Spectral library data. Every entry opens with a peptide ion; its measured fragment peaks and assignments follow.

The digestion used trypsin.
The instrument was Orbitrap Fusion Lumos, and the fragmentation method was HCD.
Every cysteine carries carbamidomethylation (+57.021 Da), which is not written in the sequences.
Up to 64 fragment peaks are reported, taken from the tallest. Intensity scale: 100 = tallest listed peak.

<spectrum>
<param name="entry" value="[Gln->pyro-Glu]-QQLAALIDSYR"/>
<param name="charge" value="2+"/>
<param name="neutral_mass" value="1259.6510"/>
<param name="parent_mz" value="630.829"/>
<peak_list>
<ion mz="129.065" rel_int="3"/>
<ion mz="129.101" rel_int="3"/>
<ion mz="136.074" rel_int="8" ann="imm(Y)"/>
<ion mz="157.132" rel_int="3" ann="internal-LA-CO"/>
<ion mz="175.118" rel_int="15" ann="y1"/>
<ion mz="183.148" rel_int="4"/>
<ion mz="185.127" rel_int="5" ann="internal-LA"/>
<ion mz="199.179" rel_int="7" ann="internal-LI-CO"/>
<ion mz="201.086" rel_int="3"/>
<ion mz="201.122" rel_int="4"/>
<ion mz="211.143" rel_int="3"/>
<ion mz="212.102" rel_int="8" ann="a2"/>
<ion mz="215.137" rel_int="5"/>
<ion mz="217.135" rel_int="4"/>
<ion mz="219.078" rel_int="4"/>
<ion mz="227.173" rel_int="4" ann="internal-LI"/>
<ion mz="235.074" rel_int="3"/>
<ion mz="240.096" rel_int="33" ann="b2"/>
<ion mz="243.132" rel_int="8"/>
<ion mz="244.164" rel_int="3"/>
<ion mz="256.164" rel_int="7" ann="internal-LAA"/>
<ion mz="274.185" rel_int="3"/>
<ion mz="288.201" rel_int="28"/>
<ion mz="300.154" rel_int="12"/>
<ion mz="314.151" rel_int="6"/>
<ion mz="321.152" rel_int="3" ann="y2-NH3"/>
<ion mz="325.185" rel_int="21" ann="a3"/>
<ion mz="332.161" rel_int="5"/>
<ion mz="338.181" rel_int="3" ann="y2"/>
<ion mz="353.180" rel_int="100" ann="b3"/>
<ion mz="388.186" rel_int="3"/>
<ion mz="396.222" rel_int="4" ann="a4"/>
<ion mz="403.228" rel_int="4"/>
<ion mz="404.249" rel_int="4"/>
<ion mz="424.216" rel_int="73" ann="b4"/>
<ion mz="425.213" rel_int="43" ann="y3"/>
<ion mz="443.191" rel_int="4"/>
<ion mz="463.196" rel_int="3"/>
<ion mz="495.253" rel_int="34" ann="b5"/>
<ion mz="500.279" rel_int="5"/>
<ion mz="516.311" rel_int="6"/>
<ion mz="518.226" rel_int="5"/>
<ion mz="523.212" rel_int="5" ann="y4-NH3"/>
<ion mz="540.238" rel_int="42" ann="y4"/>
<ion mz="556.233" rel_int="8"/>
<ion mz="615.378" rel_int="5"/>
<ion mz="653.321" rel_int="67" ann="y5"/>
<ion mz="669.316" rel_int="9"/>
<ion mz="686.417" rel_int="4"/>
<ion mz="738.339" rel_int="8"/>
<ion mz="743.436" rel_int="24"/>
<ion mz="756.347" rel_int="4"/>
<ion mz="766.404" rel_int="83" ann="y6"/>
<ion mz="811.394" rel_int="3"/>
<ion mz="820.418" rel_int="3" ann="y7-NH3"/>
<ion mz="837.441" rel_int="75" ann="y7"/>
<ion mz="872.482" rel_int="7"/>
<ion mz="903.381" rel_int="12"/>
<ion mz="908.477" rel_int="41" ann="y8"/>
<ion mz="931.420" rel_int="3"/>
<ion mz="985.560" rel_int="3"/>
<ion mz="986.562" rel_int="4"/>
<ion mz="988.464" rel_int="3"/>
<ion mz="1021.558" rel_int="6" ann="y9"/>
</peak_list>
</spectrum>
How sure: 0.99